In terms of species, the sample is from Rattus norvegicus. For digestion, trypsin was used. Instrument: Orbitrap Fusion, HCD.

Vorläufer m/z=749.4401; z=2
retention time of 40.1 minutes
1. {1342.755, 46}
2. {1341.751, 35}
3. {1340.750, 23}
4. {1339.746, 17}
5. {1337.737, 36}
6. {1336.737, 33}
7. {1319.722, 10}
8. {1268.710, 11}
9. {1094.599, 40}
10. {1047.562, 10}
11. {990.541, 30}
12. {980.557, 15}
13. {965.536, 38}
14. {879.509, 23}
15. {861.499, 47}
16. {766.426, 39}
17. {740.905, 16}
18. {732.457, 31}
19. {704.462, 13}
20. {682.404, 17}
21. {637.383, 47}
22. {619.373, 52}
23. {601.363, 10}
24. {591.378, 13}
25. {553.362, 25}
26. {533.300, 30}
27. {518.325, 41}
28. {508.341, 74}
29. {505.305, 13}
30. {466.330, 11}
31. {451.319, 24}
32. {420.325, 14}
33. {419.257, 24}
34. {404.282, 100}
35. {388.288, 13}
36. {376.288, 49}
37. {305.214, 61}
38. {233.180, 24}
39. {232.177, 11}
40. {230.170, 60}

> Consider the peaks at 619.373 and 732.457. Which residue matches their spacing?
Observed difference: 113.084. Matching residue: leucine or isoleucine (L/I). Residue mass: 113.084.

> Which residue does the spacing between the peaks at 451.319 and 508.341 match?
Observed difference: 57.022. Matching residue: glycine (G). Residue mass: 57.021.

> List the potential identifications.
(tmtpro)-VNTLEEGK(tmtpro) [0.99]

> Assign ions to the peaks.
whole tag at 305.214, a1 at 376.288, b1 at 404.282, y1 at 451.319, y2 at 508.341, b2 at 518.325, a3 at 591.378, b3-H2O at 601.363, b3 at 619.373, y3 at 637.383, a4 at 704.462, b4 at 732.457, y4 at 766.426, b5 at 861.499, y5 at 879.509, y6 at 980.557, b6 at 990.541, b7 at 1047.562, y7 at 1094.599

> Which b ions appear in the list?
b1, b2, b3, b4, b5, b6 and b7.

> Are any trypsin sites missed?
Count: 0.

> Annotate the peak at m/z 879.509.
m/z 879.509 is assigned as y5, that is, the last 5 residues (LEEGK), charge 1+.

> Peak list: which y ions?
y1, y2, y3, y4, y5, y6 and y7.